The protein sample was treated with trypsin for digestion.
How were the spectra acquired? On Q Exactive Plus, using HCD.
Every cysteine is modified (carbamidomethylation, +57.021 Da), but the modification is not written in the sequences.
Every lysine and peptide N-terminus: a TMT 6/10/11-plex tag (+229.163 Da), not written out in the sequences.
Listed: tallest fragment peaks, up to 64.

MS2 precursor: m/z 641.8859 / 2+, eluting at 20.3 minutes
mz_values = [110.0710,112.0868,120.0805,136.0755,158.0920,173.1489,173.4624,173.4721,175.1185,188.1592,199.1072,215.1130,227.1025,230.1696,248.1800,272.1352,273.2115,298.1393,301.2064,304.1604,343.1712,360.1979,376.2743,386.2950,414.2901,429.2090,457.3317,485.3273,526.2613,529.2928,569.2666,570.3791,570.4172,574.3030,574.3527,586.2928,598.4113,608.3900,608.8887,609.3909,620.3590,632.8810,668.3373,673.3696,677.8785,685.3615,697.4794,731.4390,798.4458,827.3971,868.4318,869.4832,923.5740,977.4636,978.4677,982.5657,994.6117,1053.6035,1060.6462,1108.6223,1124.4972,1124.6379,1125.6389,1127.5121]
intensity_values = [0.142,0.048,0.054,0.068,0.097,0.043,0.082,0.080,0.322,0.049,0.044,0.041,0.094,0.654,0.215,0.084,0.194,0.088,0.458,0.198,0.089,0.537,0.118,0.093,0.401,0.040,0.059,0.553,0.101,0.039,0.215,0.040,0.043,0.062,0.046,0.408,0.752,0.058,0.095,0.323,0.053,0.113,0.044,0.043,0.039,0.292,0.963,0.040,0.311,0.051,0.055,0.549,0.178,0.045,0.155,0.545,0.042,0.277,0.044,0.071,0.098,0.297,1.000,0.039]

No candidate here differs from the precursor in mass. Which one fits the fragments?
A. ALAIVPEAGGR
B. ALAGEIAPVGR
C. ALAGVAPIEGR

Answer: A (ALAIVPEAGGR). Matching b and y ions: 14 for A, 7 for B and 7 for C.

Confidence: confident, 99%
Annotation: 112.0868 imm R-NH3 | 158.0920 y1-NH3 | 175.1185 y1 | 199.1072 PE-CO internal | 215.1130 y2-NH3 | 227.1025 PE internal | 230.1696 tag ion | 272.1352 y3-NH3 | 273.2115 a1 | 298.1393 PEA internal | 301.2064 b1 | 343.1712 y4-NH3 | 360.1979 y4 | 386.2950 a2 | 414.2901 b2 | 457.3317 a3 | 485.3273 b3 | 569.2666 y6-NH3 | 570.4172 a4 | 586.2928 y6 | 598.4113 b4 | 632.8810 precursor-H2O²⁺ | 668.3373 y7-NH3 | 685.3615 y7 | 697.4794 b5 | 798.4458 y8 | 869.4832 y9 | 923.5740 b7 | 982.5657 y10 | 994.6117 b8